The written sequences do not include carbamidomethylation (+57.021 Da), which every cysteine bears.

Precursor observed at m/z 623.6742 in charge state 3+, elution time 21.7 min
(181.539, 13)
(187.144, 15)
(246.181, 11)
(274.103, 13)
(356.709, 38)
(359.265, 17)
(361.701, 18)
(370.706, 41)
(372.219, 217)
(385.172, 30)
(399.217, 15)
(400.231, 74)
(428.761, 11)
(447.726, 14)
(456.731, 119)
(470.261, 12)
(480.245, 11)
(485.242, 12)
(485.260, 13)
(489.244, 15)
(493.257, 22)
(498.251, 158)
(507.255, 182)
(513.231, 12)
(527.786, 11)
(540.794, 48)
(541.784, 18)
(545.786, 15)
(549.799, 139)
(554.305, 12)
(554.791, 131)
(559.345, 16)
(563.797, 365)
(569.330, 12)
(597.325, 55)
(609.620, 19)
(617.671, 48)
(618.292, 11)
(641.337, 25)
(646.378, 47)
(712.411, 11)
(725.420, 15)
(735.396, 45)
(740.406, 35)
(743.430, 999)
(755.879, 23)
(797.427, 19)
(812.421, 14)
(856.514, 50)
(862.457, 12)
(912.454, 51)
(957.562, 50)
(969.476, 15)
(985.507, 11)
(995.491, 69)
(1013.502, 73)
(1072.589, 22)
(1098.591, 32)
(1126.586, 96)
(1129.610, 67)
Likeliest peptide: KRDPGSVGDTIPSAELVK
How sure: 0.99
Modifications: none; Intensity explained: 88%; Cleavages seen: 12 of 17; Source protein: Proteasome activator complex subunit 4 (PSME4, Q14997); Location: 1741-1758; Species: Homo sapiens; Stretches of unproven order: K1-D3, P4-G5, A14-E15, V17-K18
Peak identities:
ion	m/z
y7	743.430
b11++	563.797
y7++	372.219
b10++	507.255
b10-H2O++	498.251
b11-H2O++	554.791
b9++	456.731
b11	1126.586
b3	400.231
b10	1013.502
b10-H2O	995.491
y11	1129.610
internal-PSAELV	597.325
b9	912.454
y8	856.514
y9	957.562
parent-H2O+++	617.671
y6	646.378
y15++	735.396
b7++	370.706
b7	740.406
a11	1098.591
internal-PSAE	385.172
b6	641.337
b15++	755.879
y10	1072.589
b8	797.427
b7-H2O++	361.701
y3	359.265
y5	559.345
b8++	399.217
y7-H2O	725.420
b16++	812.421
b9-H2O++	447.726
internal-GDT	274.103
internal-PGSVGD	513.231
b5	554.305
a7	712.411
y2	246.181
a10	985.507
y8++	428.761

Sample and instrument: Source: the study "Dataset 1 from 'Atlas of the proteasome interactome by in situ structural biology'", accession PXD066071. Sample from Homo sapiens. Conditions of this sample: treatment: in situ SDA crosslinking with UV; fraction: SEC fraction 8. The proteins underwent trypsin digestion. Mass spectrometer: Orbitrap Eclipse.